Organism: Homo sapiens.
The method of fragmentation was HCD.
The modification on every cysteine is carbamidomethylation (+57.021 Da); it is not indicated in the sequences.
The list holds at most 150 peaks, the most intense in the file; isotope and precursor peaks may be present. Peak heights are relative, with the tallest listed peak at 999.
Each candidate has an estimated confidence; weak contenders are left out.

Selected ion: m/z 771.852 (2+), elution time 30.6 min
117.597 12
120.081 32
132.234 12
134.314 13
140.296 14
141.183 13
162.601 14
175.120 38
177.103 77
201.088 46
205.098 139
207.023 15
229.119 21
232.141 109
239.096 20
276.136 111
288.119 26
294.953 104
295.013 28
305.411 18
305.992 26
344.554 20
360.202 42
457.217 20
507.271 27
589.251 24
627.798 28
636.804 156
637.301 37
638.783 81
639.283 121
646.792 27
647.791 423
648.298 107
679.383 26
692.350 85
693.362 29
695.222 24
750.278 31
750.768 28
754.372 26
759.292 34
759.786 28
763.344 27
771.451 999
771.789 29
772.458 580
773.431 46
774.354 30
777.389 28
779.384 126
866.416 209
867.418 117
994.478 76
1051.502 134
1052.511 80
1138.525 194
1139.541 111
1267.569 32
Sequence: GFAESGQSSGQFQGR
Assignment confidence: firm
Modifications: none
Formula: C64H95N21O24
Calculated monoisotopic mass: 1541.6859 Da
Bond coverage: 12 of 14
Source protein: Aryl hydrocarbon receptor nuclear translocator 2 (ARNT2, Q9HBZ2)
Species: Homo sapiens
Order not shown by the fragments: G1-F2, G10-Q11
Fragment annotation:
mz,ion
120.081,immonium F
175.120,y1+
177.103,a2+
201.088,AE internal
205.098,b2+
232.141,y2+
276.136,b3+
288.119,AES internal
360.202,y3+
507.271,y4+
692.350,y6+
763.344,precursor-NH3++
779.384,y7+
866.416,y8+
867.418,y8+ isotope
994.478,y9+
1051.502,y10+
1052.511,y10+ isotope
1138.525,y11+
1267.569,y12+